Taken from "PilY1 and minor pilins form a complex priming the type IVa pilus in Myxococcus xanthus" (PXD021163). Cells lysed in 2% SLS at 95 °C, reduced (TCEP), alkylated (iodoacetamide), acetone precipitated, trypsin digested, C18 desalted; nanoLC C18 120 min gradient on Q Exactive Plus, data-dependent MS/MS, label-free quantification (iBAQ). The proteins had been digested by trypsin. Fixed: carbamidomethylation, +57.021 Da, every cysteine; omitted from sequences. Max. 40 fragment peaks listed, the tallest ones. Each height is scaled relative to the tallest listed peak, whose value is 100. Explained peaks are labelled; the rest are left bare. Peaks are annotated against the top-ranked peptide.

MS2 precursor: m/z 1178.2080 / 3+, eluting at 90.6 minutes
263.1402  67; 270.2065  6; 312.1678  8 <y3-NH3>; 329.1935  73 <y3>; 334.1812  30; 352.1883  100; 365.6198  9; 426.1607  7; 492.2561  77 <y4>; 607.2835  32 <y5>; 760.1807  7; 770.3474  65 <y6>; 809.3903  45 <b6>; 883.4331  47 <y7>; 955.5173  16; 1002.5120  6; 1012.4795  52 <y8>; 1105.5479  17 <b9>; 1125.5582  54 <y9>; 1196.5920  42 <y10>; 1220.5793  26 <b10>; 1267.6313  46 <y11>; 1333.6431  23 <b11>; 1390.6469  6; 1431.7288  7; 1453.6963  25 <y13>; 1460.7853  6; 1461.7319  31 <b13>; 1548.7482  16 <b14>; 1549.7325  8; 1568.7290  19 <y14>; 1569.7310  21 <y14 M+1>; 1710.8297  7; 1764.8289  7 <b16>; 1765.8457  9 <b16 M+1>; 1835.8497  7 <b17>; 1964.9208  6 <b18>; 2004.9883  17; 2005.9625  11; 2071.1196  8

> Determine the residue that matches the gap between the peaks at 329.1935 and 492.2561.
The separation is 163.0626, consistent with tyrosine (Y) at residue mass 163.0633.

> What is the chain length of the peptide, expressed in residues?
Length: 32 residues.

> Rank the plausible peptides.
DYNFLRPAQDLGASSEAEDGEAALEIYDYPGR, 99%

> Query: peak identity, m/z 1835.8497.
That peak, m/z 1835.8497, is b17: the first 17 residues (DYNFLRPAQDLGASSEA), charge 1+.

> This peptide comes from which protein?
Rhs element Vgr family protein (MXAN_4800, Q1D312), residues 238 to 269.

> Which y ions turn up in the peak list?
y3, y4, y5, y6, y7, y8, y9, y10, y11, y13 and y14.

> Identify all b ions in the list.
b6, b9, b10, b11, b13, b14, b16, b17 and b18.